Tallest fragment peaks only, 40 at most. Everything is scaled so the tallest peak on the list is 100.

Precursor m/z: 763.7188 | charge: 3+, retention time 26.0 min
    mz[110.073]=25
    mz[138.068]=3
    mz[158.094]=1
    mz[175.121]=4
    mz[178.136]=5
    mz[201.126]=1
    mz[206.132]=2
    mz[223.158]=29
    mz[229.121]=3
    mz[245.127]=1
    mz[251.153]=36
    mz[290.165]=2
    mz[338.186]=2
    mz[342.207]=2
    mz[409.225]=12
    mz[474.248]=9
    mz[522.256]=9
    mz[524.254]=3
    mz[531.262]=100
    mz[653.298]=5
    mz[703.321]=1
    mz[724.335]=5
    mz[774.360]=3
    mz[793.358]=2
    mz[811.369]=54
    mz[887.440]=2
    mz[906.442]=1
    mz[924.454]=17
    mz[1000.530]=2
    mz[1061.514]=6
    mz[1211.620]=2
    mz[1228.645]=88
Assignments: {"y11": 1228.65, "y4": 474.25, "y1": 175.12, "int VE": 229.12, "y7": 774.36, "y9": 1000.53, "y11-NH3": 1211.62, "int VEI": 342.21, "y8": 887.44, "y6": 703.32, "int VE-CO": 201.13, "y1-NH3": 158.09}
Proposed peptide: [Carbamyl]-C[Carbamidomethyl]VGVFKNGRVEIIANDQGNR
Estimated confidence: strong, 90%
Competing matches: none
Modifications: carbamylation on the N-terminus and carbamidomethylation on C1 | Theoretical neutral mass: 2288.1444 Da | Share of listed intensity explained: 27% | Protein's organism: Homo sapiens

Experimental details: The sample analysed here came from Homo sapiens. How were the ions fragmented? By HCD.